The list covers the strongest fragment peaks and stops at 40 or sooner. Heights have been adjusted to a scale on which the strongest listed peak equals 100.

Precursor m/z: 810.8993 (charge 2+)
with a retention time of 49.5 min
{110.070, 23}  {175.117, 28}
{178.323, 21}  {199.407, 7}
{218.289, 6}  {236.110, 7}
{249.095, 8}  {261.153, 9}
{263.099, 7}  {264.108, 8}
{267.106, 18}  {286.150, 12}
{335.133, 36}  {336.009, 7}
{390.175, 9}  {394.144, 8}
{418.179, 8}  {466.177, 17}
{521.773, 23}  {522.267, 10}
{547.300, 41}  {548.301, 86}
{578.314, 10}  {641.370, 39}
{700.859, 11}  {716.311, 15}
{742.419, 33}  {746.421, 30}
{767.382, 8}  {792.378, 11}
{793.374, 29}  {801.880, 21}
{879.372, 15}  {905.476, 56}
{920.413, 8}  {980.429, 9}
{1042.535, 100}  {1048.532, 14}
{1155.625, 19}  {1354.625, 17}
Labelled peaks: 175.117 = y1; 641.370 = y5; 742.419 = y6; 905.476 = y7; 1042.535 = y8; 521.773 = y8 2+; 1155.625 = y9; 578.314 = y9 2+; 700.859 = y11 2+; 335.133 = b3; 466.177 = b4; 716.311 = b6; 879.372 = b7; 980.429 = b8; 286.150 = y2-NH3; 801.880 = precursor-H2O 2+; 110.070 = immonium H
Ranked matches:
- GYNMIHYTPLQQR | 99%
PTMs: none | Formula: C72H109N21O20S | Theoretical neutral mass: 1619.7878 Da | Precursor mass error: -2.3 ppm | Share of listed intensity explained: 55% | Bond coverage: 8 of 12 | Residues the ladder does not order: G1-Y2, P9-Q12

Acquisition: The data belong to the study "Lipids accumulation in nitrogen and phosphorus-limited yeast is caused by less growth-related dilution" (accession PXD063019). Species in the dataset: Yarrowia lipolytica and Rhodotorula toruloides. Experimental condition: strain: IFO0880; material: cells; method: label-free data-dependent acquisition, Orbitrap Fusion Lumos. The peptides result from digestion with trypsin. For these spectra the fragmentation method was HCD.